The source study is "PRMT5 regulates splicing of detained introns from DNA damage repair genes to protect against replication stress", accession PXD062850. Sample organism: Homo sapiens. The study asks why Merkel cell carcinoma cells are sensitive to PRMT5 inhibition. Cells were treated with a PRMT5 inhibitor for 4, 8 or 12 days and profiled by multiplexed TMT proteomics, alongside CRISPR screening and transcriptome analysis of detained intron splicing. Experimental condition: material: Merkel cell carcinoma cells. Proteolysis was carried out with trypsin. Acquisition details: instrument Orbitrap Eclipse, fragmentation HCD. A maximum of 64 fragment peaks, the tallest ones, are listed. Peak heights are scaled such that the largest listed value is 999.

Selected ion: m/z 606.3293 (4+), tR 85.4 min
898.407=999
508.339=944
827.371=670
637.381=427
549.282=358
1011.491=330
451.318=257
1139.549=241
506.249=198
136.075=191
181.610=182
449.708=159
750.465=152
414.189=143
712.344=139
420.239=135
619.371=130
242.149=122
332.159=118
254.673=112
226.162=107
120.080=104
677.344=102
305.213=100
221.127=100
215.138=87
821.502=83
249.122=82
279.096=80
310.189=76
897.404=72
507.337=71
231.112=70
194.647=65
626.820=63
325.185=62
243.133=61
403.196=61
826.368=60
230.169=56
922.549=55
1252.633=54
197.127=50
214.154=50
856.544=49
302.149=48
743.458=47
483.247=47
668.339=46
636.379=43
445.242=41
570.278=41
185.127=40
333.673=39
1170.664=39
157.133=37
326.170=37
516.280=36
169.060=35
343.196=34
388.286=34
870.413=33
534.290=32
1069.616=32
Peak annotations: imm. F = 120.08, imm. Y = 136.08, internal AL-28 = 157.13, internal AL = 185.13, internal IT-18 = 197.13, internal LQ-28 = 214.15, internal IT = 215.14, internal TF-28 = 221.13, y1(2+) = 226.16, internal TF-18 = 231.11, internal LQ = 242.15, internal LE = 243.13, internal TF = 249.12, y2(2+) = 254.67, internal YD = 279.10, tag ion = 305.21, y3-18(2+) = 310.19, internal QIT-18 = 325.19, internal QIT = 343.20, b1 = 420.24, y1 = 451.32, y2 = 508.34, b2 = 549.28, y3-18 = 619.37, y3 = 637.38, b3 = 712.34, y4 = 750.47, y5 = 821.50, b4 = 827.37, a5 = 870.41, b5 = 898.41, y6 = 922.55, b6 = 1011.49, y7 = 1069.62, b7 = 1139.55, y8 = 1170.66, b8 = 1252.63
Candidates:
- (+304.21)-DEYDALQITFTALEGK(+304.21) - 0.99
Mass error: -1.8 ppm
Intensity explained: 78%
Cleavages seen: 15 of 15
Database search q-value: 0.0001